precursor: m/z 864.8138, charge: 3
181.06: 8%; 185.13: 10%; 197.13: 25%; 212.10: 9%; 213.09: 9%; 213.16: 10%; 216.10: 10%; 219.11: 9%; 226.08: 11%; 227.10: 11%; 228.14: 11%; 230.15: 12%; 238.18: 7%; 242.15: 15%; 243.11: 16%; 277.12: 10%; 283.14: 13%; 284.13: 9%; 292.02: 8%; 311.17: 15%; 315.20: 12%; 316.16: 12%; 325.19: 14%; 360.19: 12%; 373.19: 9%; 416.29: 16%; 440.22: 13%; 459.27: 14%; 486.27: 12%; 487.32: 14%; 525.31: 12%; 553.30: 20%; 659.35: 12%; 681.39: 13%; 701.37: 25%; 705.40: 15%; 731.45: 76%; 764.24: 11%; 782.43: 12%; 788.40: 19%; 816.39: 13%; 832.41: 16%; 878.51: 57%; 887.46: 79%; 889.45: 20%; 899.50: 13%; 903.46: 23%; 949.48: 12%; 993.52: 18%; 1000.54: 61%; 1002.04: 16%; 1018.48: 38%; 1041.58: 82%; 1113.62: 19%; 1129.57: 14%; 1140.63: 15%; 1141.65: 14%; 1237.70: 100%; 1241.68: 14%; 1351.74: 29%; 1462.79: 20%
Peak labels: y4 = 416.29; y5 +A = 487.32; y7 +PF = 731.45; y8 +F = 878.51; y9 +Y = 1041.58; y10 +V = 1140.63; y11 +P = 1237.70; y12 +N = 1351.74; b2 +AF = 219.11; b8 = 788.40; b9 +V = 887.46; b10 +L = 1000.54; b11 +I = 1113.62; b12 +Q = 1241.68; y13-NH3 = 1462.79; PV internal = 197.13; NP internal = 212.10; VL internal = 213.16; TK internal = 230.15; IQ internal = 242.15; QN internal = 243.11; NPV internal = 311.17; PFA internal = 316.16; PVY internal = 360.19; PFAG internal = 373.19; PGDAV internal = 440.22; PFAGL internal = 486.27; PGDAVL internal = 553.30
Peptide candidates:
  AFTKPGDAVLIQNPVYFPFAGLVK - 0.99
Precursor mass error: +1.7 ppm
Matched intensity: 64%
Protein: cysteine-S-conjugate beta-lyase (HMP0721_1353, E6MH68)
Location: 106-129
Species: Pseudoramibacter alactolyticus
Measured neutral mass: 2591.420 Da
Residues whose order the peaks leave open: A1-F2, T3-A8, P18-F19, G21-K24

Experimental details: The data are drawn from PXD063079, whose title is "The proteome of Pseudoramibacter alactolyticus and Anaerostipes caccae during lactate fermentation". Species in the dataset: Anaerostipes caccae and Pseudoramibacter alactolyticus. Conditions of this sample: material: cells; time: mid-exponential phase. Protein digestion was performed with trypsin. MS/MS on Q Exactive, fragmentation by HCD.